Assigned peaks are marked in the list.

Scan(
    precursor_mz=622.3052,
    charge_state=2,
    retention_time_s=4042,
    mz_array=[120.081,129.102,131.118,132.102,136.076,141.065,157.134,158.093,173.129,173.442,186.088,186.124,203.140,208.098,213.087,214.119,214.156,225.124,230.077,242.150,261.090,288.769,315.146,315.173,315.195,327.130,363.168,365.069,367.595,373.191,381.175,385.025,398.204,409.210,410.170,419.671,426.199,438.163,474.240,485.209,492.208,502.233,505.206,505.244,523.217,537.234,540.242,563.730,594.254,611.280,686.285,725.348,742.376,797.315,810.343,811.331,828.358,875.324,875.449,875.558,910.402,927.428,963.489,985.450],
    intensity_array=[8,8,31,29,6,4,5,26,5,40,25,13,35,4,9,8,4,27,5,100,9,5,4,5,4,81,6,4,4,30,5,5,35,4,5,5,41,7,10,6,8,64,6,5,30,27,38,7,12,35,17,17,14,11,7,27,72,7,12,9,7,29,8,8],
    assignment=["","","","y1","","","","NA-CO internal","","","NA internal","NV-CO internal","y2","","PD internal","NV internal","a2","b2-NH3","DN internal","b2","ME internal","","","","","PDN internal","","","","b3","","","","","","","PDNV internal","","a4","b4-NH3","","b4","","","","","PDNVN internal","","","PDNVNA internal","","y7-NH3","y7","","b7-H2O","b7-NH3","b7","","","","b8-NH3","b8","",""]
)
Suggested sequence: LQMEPDNVNAL, probability 99%
Monoisotopic mass: 1242.5914 Da
Mass error: +3.5 ppm
Intensity explained: 67%
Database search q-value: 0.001
Protein match: DnaJ homolog subfamily C member 3 (DNAJC3, Q13217)
Neutral mass: 1242.596 Da
Stretches of unproven order: L1-Q2, P5-N7

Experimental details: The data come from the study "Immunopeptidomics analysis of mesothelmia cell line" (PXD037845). Sample source (organism): Homo sapiens. The samples were not digested with a protease. The data come from Orbitrap Fusion.